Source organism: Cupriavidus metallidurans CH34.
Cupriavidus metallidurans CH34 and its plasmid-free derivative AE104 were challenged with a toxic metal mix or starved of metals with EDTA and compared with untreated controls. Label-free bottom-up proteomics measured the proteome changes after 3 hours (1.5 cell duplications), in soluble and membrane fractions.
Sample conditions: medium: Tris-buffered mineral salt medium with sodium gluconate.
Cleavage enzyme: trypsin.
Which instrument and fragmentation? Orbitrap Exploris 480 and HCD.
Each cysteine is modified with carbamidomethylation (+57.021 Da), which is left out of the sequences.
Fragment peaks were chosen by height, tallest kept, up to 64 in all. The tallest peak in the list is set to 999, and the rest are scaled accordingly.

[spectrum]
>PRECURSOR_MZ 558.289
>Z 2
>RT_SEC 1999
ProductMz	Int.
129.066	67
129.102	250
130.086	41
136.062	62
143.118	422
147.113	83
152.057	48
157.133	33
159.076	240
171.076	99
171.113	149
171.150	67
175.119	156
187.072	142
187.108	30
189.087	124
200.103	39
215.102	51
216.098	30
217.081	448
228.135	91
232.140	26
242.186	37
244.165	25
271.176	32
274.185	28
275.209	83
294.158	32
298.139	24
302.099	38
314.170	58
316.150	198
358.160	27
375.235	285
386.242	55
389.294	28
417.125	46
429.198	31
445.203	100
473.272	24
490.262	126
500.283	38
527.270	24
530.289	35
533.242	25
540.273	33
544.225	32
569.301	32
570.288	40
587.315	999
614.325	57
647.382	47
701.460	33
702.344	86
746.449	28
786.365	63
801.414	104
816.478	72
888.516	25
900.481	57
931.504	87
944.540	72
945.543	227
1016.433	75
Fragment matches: 175.119 -> y1 | 274.185 -> y2 | 375.235 -> y3 | 217.081 -> b2 | 316.150 -> b3 | 569.301 -> y5-NH3 | 298.139 -> b3-H2O | 189.087 -> a2 | 314.170 -> internal DVV | 429.198 -> internal DVVD
Assignment: TDVVDPNTVR
Match confidence: 95%
Theoretical neutral mass: 1114.5619 Da | Cleavages seen: 5 of 9 | From protein: Glutathione-binding protein GsiB (dppA1b, Q1LNI5) | Position in protein: 139-148 | Taxon: Cupriavidus metallidurans | Measured neutral mass: 1114.563 Da | Order taken from the database: T1-D2, V4-N7